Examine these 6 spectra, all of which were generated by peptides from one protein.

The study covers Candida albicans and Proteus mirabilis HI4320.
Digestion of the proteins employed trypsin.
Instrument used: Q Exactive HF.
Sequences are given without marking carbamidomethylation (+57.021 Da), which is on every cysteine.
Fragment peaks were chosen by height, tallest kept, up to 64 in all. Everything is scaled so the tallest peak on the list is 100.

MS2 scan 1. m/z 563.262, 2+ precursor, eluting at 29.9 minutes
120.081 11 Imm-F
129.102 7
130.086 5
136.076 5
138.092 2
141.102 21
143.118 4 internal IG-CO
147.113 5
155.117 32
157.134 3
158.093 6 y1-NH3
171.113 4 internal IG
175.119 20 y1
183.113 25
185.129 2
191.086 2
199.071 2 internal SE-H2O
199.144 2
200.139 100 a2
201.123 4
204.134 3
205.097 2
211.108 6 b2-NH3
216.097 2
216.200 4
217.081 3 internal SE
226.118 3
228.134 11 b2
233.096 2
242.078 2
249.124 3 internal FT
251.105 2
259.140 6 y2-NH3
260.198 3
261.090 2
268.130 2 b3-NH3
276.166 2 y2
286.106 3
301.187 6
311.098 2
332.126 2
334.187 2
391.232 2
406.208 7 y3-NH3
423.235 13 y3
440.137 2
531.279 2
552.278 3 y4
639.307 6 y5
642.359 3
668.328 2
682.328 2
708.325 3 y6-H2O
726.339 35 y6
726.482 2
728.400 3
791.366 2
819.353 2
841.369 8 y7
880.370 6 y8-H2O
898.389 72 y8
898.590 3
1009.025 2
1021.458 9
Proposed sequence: NIGDSSEFTR
Probability correct: 0.99

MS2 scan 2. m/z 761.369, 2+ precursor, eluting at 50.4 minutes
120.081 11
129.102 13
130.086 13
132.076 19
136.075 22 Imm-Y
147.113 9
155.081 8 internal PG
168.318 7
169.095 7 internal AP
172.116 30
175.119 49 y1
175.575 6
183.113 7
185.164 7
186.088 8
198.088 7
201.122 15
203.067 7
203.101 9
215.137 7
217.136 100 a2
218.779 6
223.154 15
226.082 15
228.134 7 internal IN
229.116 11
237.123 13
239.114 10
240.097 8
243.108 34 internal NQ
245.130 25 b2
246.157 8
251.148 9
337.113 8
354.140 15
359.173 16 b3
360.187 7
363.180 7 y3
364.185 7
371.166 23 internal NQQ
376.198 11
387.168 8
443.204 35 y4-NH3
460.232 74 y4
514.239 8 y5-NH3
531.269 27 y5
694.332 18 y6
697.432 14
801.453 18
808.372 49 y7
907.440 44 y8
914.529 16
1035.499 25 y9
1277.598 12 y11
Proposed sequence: MINQQVNYAPGMR
Probability correct: 0.99

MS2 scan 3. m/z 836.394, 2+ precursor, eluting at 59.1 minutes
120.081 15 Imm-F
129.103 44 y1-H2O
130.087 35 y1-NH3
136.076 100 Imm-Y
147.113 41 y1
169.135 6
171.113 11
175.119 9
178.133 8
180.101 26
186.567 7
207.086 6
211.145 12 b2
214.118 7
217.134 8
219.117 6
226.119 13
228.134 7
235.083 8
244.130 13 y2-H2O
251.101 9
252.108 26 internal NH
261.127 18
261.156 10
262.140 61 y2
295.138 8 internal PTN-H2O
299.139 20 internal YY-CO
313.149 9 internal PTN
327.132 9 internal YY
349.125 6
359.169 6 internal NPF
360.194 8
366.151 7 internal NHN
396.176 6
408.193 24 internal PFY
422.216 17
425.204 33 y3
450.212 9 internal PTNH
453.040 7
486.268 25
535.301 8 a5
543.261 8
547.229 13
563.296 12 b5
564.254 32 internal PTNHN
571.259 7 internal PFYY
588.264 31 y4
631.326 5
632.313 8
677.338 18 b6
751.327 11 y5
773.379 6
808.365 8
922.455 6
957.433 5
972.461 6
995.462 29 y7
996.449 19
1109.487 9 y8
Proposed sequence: IPTNHNPFYYYDK
Probability correct: 0.99

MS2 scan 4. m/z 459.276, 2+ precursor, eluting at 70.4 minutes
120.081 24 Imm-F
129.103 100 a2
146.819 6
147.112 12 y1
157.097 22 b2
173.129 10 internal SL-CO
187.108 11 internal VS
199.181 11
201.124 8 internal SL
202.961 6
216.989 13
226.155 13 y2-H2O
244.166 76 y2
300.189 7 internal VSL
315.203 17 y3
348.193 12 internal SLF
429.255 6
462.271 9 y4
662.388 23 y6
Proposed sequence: GVVSLFAPK
Probability correct: 0.99

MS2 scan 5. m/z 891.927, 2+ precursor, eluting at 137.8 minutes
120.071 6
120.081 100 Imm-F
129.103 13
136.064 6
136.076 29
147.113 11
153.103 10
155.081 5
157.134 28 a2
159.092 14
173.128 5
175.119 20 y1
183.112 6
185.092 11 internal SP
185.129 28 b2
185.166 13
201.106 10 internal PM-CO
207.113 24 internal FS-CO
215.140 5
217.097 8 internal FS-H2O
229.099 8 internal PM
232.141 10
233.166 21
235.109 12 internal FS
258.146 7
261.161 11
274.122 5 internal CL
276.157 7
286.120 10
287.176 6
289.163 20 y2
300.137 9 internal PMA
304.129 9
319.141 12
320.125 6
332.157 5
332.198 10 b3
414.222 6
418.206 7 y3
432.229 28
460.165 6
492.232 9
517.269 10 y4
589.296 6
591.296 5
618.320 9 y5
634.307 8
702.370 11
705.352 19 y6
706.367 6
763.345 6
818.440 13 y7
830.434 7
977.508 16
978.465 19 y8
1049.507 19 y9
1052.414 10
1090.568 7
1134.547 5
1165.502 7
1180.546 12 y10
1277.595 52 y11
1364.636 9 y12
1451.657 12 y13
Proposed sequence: ALFSSPMACLSTVENR
Probability correct: 0.99
Probable second peptide in the scan: IFGDWLCEEAATDEK (2+), giving y1 147.113, b2 261.161, y2 276.157, y4 492.232, y6 634.307, y7 763.345, y9 1052.414, y10 1165.502

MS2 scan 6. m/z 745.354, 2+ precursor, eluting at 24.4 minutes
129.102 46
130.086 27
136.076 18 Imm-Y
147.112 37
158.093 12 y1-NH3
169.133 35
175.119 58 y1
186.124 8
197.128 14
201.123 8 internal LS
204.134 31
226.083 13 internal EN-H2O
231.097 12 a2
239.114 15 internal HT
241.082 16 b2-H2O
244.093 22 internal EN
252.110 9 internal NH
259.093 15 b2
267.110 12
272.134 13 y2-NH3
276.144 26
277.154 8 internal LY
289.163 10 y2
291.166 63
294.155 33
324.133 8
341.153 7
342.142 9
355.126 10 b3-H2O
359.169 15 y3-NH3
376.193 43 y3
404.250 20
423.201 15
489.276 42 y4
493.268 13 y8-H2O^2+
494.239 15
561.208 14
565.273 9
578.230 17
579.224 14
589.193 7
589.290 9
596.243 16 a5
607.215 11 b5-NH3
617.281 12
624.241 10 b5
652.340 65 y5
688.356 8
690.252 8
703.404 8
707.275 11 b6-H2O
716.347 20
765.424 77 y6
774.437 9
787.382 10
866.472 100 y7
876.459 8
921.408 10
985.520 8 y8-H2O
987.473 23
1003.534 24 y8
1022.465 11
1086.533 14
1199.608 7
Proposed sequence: EENNHTLYLSNR
Probability correct: 0.99
Probable second peptide in the scan: GVHEGHVAAEVISGK (2+), giving y1 147.112, y2 204.134, y3 291.166, b3 294.155, y4 404.250, b4 423.201, b6 617.281, b7 716.347, y8 774.437, b8 787.382, b11 1086.533, b12 1199.608

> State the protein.
Plasmid ATP-dependent helicase (PMI2480, B4EWU7, Proteus mirabilis).

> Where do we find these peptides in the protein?
MINQQVNYAPGMR (26-38), IPTNHNPFYYYDK (222-234), ALFSSPMACLSTVENR (399-414), NIGDSSEFTR (615-624), GVVSLFAPK (720-728), EENNHTLYLSNR (745-756).

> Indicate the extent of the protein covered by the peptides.
In residues: 73 of 987, or 7%.